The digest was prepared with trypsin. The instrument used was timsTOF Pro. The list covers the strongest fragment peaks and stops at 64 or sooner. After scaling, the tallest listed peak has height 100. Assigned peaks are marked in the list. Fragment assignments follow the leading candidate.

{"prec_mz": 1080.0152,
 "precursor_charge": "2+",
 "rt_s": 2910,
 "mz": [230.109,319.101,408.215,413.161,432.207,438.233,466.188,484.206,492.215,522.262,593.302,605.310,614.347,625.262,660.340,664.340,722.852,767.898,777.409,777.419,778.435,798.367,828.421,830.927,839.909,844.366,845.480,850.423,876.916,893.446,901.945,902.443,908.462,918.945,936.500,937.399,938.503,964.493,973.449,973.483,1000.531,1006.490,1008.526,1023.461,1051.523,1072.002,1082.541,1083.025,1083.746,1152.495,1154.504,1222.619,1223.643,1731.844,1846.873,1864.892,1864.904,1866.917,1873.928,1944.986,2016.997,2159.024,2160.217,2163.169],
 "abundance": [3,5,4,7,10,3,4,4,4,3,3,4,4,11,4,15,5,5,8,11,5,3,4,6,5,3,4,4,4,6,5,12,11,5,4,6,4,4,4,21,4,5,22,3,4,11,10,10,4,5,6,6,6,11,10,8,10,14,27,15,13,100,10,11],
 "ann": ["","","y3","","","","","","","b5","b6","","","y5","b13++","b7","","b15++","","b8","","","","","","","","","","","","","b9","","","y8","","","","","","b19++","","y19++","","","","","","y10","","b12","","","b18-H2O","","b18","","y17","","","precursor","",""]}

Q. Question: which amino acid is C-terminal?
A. Glutamate, i.e. E.

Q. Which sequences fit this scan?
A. LGDHVAAIMVTNPNTC[Carbamidomethyl]GLFE [very high]

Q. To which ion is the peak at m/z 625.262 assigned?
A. The peak at m/z 625.262 is y5: the last 5 residues (CGLFE), charge 1+.

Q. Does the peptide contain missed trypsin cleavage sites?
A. It has none.

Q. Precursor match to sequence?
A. Referenced to the computed m/z of 1080.0166, the error is -1.3 ppm.

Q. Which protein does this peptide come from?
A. Probable glycine dehydrogenase (decarboxylating) subunit 2 (gcvPB, Q9A354), residues 230 to 249.